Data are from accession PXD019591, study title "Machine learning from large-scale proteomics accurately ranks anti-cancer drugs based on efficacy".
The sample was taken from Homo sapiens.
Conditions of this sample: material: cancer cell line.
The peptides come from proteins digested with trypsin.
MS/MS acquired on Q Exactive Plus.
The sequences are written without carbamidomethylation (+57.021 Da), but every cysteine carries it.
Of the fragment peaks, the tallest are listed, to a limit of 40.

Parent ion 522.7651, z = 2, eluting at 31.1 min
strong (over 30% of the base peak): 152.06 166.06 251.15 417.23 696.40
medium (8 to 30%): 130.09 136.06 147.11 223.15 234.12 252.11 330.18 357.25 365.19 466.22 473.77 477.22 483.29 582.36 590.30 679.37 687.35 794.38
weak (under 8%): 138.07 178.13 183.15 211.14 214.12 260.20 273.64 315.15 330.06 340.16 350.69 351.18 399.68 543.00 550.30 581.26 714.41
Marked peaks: 417.23 is y8-H3PO4^2; 696.40 is y7-H3PO4; 251.15 is b2; 357.25 is y3; 483.29 is y5-H3PO4; 466.22 is y8^2; 794.38 is y7; 147.11 is y1; 130.09 is y1-NH3; 223.15 is a2; 582.36 is y6-H3PO4; 365.19 is b3; 252.11 is internal-HN; 687.35 is b7-H3PO4; 590.30 is b6-H3PO4; 581.26 is y5; 351.18 is internal-HNV; 260.20 is y2; 183.15 is internal-PL-CO; 214.12 is internal-NV; 211.14 is internal-PL
Suggested sequence: IHNVGS[Phospho]PLK
Conf.: secure, 99%
Elemental formula: C43H74N13O15P
Error: -0.8 ppm
Share of listed intensity explained: 69%
Bonds covered: 7 of 8
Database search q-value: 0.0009
Source protein: DNA mismatch repair protein Msh6 (MSH6, P52701)
Organism: Homo sapiens
Neutral mass: 1043.516 Da
Order not fixed by the main ion series: G5-S6